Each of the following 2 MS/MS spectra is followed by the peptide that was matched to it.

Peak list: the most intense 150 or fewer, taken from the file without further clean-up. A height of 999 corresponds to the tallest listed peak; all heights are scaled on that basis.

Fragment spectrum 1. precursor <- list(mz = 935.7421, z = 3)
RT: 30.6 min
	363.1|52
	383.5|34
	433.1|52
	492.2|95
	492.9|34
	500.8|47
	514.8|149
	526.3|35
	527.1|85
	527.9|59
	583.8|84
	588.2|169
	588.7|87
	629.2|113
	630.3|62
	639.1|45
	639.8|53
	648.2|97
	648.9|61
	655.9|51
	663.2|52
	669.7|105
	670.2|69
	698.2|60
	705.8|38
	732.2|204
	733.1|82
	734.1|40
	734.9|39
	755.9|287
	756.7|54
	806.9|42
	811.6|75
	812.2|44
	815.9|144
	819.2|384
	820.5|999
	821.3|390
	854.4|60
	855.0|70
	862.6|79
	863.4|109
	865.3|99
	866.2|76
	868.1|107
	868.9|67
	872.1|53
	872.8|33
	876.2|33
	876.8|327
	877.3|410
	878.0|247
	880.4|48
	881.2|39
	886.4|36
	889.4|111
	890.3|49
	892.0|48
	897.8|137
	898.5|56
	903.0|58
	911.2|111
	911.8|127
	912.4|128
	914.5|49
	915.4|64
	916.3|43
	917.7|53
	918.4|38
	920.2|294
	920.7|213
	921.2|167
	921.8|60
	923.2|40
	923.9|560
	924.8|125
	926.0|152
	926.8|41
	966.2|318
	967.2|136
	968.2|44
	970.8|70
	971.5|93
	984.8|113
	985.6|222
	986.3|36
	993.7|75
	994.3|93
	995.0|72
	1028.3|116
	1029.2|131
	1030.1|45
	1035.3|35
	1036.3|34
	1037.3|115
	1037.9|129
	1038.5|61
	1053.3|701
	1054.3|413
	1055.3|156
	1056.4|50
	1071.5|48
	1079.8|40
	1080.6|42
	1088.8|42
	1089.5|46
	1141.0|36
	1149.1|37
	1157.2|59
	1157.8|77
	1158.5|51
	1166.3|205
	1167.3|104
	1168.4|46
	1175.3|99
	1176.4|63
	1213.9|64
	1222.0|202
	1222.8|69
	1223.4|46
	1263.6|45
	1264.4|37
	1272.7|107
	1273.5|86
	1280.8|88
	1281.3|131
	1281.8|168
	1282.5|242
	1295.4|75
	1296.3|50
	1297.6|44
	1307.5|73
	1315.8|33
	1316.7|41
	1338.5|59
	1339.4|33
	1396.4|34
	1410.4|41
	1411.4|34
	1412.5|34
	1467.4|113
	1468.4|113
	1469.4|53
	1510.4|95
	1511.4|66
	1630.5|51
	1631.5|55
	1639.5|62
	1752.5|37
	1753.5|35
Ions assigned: b14++ at 820.5, y9 at 1053.3, y9 isotope at 1054.3, b15++ at 877.3, y7 at 819.2, y8 at 966.2, b16++ at 920.2, b13++ at 755.9, y10 at 1166.3, y6 at 732.2, b21++ at 1222.0, b10++ at 588.2, y22++ at 1281.8, b9++ at 514.8, y14++ at 815.9, y8 isotope at 967.2, b18++ at 1037.9, b16-NH3++ or b16-H2O++ at 911.8, b9 at 1028.3, y5 at 629.2, y13 isotope at 1468.4, b17-H2O++ at 984.8, y13 at 1467.4, y15++ at 889.4, b22++ or y22-H2O++ at 1272.7, b11++ at 669.7, y10 isotope at 1167.3, b10 at 1175.3, b8 at 865.3, y4 at 492.2, b13 at 1510.4, b17++ at 994.3, y9++ at 527.1, y10++ at 583.8, y6 isotope at 733.1, y11 at 1295.4, y16++ at 970.8, b13 isotope at 1511.4, b10 isotope at 1176.4, b14 at 1639.5, b12++ at 698.2, b11 at 1338.5, y14 isotope at 1631.5, b6 at 663.2, y3 at 363.1, y14 at 1630.5, y11 isotope at 1296.3, b19++ at 1088.8, y12 at 1410.4, y12++ at 705.8, y9-H2O at 1035.3, b5 at 526.3, y12 isotope at 1411.4, b11 isotope at 1339.4
Rank 1: SRPANHCVYFYGDEISFSCHETSR
How sure: 0.99
PTMs: none

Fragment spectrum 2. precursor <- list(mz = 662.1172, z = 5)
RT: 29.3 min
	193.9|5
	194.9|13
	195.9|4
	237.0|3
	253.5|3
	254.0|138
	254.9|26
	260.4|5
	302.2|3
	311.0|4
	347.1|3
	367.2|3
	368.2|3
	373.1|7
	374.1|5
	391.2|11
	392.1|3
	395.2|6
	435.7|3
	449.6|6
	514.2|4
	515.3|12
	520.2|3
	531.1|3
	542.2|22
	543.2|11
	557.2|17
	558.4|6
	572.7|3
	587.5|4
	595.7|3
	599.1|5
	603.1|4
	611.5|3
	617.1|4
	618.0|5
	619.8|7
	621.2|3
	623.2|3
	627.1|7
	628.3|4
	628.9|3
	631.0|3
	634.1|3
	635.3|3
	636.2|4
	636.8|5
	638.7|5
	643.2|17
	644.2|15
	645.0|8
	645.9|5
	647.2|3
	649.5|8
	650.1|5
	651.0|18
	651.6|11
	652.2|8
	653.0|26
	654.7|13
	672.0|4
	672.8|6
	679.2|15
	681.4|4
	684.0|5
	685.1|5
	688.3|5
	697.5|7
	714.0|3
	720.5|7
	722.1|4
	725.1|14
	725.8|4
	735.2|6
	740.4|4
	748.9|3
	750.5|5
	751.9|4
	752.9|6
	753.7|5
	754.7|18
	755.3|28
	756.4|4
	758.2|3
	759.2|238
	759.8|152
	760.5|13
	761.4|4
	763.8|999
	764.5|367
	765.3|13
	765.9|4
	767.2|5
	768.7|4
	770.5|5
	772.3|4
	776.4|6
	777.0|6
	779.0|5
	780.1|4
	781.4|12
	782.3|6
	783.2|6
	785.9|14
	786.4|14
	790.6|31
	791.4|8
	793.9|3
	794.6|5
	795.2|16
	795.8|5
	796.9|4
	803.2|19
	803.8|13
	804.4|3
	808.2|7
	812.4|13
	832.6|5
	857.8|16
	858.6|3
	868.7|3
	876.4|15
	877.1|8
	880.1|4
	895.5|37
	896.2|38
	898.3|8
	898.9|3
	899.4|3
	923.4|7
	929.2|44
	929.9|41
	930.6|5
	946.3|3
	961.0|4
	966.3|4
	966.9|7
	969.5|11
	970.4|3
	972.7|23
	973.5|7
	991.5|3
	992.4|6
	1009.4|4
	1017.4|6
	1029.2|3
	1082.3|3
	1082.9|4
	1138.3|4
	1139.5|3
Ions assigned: b2 at 254.0, y26+++ at 929.9, y25+++ at 896.2
Rank 1: RPHETGGYMLECVCLGNGKGEWTCKPIAEK
How sure: 0.90
PTMs: none

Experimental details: Organism of origin: Homo sapiens. The study asks which serum proteins travel with IgA1 in circulating immune complexes in IgA nephropathy. Serum IgA1 from patients and healthy controls was purified and separated by size exclusion chromatography into three molecular forms: immune complexes, polymeric IgA1 and monomeric IgA1. Each form was proteolytically digested and its proteome profiled by LC-MS. Protein cleavage by trypsin. Data were collected on LTQ Orbitrap Velos. MS2 resolution: low (0.5 m/z tolerance).